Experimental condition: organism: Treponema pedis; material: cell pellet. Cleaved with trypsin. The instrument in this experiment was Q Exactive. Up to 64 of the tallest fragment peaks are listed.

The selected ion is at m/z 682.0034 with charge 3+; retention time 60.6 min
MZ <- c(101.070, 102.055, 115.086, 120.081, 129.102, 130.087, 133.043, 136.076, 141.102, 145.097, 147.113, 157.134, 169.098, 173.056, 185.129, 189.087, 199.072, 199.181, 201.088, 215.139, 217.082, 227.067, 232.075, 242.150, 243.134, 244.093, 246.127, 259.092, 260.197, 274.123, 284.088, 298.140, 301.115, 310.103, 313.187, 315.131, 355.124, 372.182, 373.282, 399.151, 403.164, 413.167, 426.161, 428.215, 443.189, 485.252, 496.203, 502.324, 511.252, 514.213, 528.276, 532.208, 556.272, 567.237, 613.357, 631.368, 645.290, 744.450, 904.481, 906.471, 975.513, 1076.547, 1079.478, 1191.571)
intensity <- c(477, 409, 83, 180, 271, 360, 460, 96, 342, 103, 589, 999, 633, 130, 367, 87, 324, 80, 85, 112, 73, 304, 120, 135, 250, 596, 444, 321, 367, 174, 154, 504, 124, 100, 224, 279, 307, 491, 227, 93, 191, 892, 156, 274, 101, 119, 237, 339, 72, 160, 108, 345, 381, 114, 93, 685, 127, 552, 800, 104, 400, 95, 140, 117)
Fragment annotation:
101.070	immonium Q
102.055	immonium E
129.102	y1-H2O
130.087	y1-NH3
133.043	immonium C(cam)
147.113	y1
157.134	a2
185.129	b2
244.093	DGA internal
260.197	y2
298.140	PAE internal
301.115	QDG internal
313.187	b3
373.282	y3
403.164	C(+57.02)IE internal
413.167	PAED internal
428.215	b4
502.324	y4
514.213	PAEDT internal
528.276	a6
532.208	C(+57.02)IEE internal
556.272	b6
613.357	y5-H2O
631.368	y5
744.450	y6
904.481	y7
975.513	y8
Peptide call: ALQDGAPAEDTAC(+57.02)IEELLK - 0.99
Elemental formula: C86H142N22O33S; Cleavages seen: 12 of 18; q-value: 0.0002; Source protein: Elongation factor Tu (tuf, S5ZR24); Observed mass: 2042.988 Da